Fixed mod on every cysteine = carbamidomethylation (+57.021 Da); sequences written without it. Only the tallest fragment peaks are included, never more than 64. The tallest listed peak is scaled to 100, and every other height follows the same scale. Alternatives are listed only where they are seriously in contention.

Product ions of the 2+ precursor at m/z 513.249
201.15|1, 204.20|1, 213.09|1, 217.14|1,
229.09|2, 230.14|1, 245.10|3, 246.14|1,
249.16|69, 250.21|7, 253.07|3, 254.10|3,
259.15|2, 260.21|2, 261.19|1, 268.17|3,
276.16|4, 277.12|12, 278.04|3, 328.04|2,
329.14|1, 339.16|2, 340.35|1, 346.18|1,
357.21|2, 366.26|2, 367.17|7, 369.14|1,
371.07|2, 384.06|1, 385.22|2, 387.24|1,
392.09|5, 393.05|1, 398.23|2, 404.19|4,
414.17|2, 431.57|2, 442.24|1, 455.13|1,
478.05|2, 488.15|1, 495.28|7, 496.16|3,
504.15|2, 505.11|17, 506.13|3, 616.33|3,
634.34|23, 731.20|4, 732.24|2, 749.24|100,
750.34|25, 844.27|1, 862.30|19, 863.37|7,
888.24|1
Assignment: YLDETQTR (confidence 0.99)
Chemical formula: C43H68N12O17
Monoisotopic mass: 1024.4825 Da
Explained intensity: 72%
Bond coverage: 6 of 7
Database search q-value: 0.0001
Order not fixed by the main ion series: T7-R8
Peak identities: a2 = 249.16, y4++ = 253.07, y2 = 276.16, b2 = 277.12, b3 = 392.09, b3 isotope = 393.05, y3 = 404.19, y4 = 505.11, y4 isotope = 506.13, y5-H2O = 616.33, y5 = 634.34, y6-H2O = 731.20, y6 = 749.24, y7 = 862.30, y7 isotope = 863.37

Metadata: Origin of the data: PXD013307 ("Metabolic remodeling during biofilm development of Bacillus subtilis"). The sample was sourced from Bacillus subtilis subsp. subtilis NCIB 3610 = ATCC 6051 = DSM 10. Sample details: strain: NCIB 3610; material: pellicle biofilm cells; time: 28 h. The digestion used trypsin. The fragments were produced by HCD. Expect fragment mass errors of up to 0.5 m/z.